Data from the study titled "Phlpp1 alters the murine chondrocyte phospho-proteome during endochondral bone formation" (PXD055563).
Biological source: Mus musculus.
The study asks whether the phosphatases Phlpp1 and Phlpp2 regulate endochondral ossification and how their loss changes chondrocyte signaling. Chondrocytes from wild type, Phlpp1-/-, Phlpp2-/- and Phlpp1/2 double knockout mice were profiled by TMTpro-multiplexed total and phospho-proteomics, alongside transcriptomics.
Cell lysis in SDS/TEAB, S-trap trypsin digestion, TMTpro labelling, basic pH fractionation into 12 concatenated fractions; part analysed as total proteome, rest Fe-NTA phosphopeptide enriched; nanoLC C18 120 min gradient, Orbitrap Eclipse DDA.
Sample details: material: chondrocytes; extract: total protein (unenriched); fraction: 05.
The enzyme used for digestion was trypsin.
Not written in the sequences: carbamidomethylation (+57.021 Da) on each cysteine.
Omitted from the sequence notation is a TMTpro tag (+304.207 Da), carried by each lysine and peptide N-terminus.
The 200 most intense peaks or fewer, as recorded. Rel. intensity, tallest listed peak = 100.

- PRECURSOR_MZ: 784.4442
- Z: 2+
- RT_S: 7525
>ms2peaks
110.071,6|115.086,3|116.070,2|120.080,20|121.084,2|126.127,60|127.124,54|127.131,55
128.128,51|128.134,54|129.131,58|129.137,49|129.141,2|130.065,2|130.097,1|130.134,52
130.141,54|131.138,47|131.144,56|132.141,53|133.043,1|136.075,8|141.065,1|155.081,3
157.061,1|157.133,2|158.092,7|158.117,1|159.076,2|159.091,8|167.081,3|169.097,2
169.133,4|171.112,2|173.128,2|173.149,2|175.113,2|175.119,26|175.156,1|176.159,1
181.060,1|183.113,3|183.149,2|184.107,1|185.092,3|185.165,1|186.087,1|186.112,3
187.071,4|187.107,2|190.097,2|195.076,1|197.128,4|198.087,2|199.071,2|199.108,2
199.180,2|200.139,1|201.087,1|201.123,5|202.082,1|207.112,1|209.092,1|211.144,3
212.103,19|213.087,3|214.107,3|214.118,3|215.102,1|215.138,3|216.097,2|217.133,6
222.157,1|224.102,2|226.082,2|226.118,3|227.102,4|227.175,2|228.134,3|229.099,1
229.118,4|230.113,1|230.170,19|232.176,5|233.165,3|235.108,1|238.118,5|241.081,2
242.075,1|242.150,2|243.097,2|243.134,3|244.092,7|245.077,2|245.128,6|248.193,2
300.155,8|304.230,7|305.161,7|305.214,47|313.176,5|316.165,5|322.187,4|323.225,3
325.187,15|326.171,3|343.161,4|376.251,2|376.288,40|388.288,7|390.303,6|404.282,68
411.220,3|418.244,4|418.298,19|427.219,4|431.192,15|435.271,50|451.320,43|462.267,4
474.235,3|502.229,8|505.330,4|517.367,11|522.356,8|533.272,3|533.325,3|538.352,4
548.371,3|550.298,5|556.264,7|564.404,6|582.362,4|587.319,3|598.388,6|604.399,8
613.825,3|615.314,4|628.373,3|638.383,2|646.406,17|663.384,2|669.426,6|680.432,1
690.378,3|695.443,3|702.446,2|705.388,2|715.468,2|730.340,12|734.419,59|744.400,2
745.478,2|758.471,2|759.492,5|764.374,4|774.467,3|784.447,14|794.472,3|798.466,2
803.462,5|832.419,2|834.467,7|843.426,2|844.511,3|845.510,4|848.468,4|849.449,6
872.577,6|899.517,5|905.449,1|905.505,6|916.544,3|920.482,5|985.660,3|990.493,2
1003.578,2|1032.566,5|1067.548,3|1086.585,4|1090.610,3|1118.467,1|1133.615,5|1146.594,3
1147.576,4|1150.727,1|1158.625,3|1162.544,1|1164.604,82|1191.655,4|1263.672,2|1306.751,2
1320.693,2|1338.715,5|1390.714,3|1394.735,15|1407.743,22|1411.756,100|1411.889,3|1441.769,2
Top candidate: VPFADALDLFR
ID confidence: almost certain, 99%
Other candidates: none
Calculated monoisotopic mass: 1566.8731 Da
Error: +0.5 ppm
Explained intensity: 62%
Protein match: DNA primase large subunit (Prim2, P33610)
Taxon: Mus musculus
Annotated peaks:
- y10, 1164.604
- b1, 404.282
- tag reporter, 126.127
- y6, 734.419
- tag reporter, 129.131
- tag reporter, 131.144
- tag reporter, 127.131
- tag reporter, 127.124
- tag reporter, 128.134
- tag reporter, 130.141
- tag reporter, 132.141
- tag reporter, 130.134
- tag reporter, 128.128
- y3, 435.271
- tag reporter, 129.137
- whole tag, 305.214
- tag reporter, 131.138
- a1, 376.288
- y1, 175.119
- immonium F, 120.080
- int(PFAD), 431.192
- parent(2+), 784.447
- int(DAL), 300.155
- int(PFADA), 502.229
- b5, 834.467
- y1-NH3, 158.092
- y2-NH3, 305.161
- y7, 849.449
- b6, 905.505
- y8, 920.482
- b8, 1133.615
- y4, 550.298
- int(PFA), 316.165
- int(PFADAL), 615.314
- y10-NH3, 1147.576
- y3-NH3, 418.244
- y2, 322.187
- y10-H2O, 1146.594
- y4-NH3, 533.272
- y9, 1067.548
- y5, 663.384
- tag reporter, 129.141
- y7-NH3, 832.419
- immonium F 13C, 121.084